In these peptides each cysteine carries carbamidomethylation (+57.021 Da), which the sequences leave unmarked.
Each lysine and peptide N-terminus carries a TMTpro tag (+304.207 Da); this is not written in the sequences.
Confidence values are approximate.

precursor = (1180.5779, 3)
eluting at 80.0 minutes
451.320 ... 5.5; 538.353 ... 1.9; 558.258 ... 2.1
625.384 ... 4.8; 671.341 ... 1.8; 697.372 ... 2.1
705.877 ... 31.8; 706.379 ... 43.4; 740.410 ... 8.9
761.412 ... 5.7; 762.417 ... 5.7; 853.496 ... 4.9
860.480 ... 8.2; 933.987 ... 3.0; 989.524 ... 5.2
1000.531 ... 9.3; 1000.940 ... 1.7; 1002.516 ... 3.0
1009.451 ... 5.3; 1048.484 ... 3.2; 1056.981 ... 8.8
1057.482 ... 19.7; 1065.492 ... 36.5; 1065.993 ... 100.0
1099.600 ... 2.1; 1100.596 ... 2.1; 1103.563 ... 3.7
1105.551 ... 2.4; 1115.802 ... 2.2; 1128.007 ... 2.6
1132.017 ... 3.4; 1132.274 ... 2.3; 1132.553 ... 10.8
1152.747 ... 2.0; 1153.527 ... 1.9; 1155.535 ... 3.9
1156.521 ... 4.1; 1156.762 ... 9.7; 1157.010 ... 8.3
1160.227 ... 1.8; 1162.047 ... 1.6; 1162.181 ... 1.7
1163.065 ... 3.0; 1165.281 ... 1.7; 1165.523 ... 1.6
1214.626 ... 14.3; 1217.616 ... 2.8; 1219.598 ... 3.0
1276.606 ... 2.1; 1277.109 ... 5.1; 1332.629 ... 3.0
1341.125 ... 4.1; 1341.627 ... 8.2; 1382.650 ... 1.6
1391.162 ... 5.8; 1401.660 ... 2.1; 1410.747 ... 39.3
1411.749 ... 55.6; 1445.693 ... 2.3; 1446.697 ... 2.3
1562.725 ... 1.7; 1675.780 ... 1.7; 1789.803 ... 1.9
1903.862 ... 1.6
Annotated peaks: 451.32 [y1]; 538.35 [y2]; 625.38 [y3]; 740.41 [y4]; 853.50 [y5]; 1000.53 [y6]; 1099.60 [y7]; 1214.63 [y8]; 1410.75 [y10]; 705.88 [y10++]; 762.42 [y11++]; 761.41 [b4]; 860.48 [b5]; 989.52 [b6]; 1103.56 [b7]; 1217.62 [b8]; 1445.69 [b10]; 558.26 [int(PVDVM(ox))]; 671.34 [int(PVDVM(ox)I)]; 706.38 [y10++ isotope]; 1100.60 [y7 isotope]; 1411.75 [y10 isotope]; 1446.70 [b10 isotope]
Match: NNEVVENNNNDNNNNIPVDVM(ox)IDSSK
ID confidence: 99%
Close rivals: none close
Modifications: oxidation on M21 | Mass error: +0.8 ppm | Share of listed intensity explained: 48% | Backbone bonds with an ion: 16 of 25 | From protein: Chromodomain-helicase-DNA-binding protein 1 homolog, putative (PF3D7_1023900, Q8IJG6) | Taxon: Plasmodium falciparum | Precursor neutral mass: 3538.712 Da | Residues the ladder does not order: N1-V4, D11-N15, P17-V18

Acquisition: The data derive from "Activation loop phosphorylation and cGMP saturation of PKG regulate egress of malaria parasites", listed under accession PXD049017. Organism: Plasmodium falciparum 3D7. Sample details: strain: 3D7; material: schizonts; treatment: compound 2 for 2 h then washout for 15 min; extract: phosphopeptides (SMOAC TiO2 and Fe-NTA), high pH reversed-phase fraction; tmt mix: PKG-GFP control, pkg T695A and pkg T695E lines (rapamycin treated), 3 biological x 2 technical replicates; fraction: 4. Enzymatic digestion was performed using trypsin. The peptide ions were fragmented by CID; the mass spectrometer was Orbitrap Eclipse.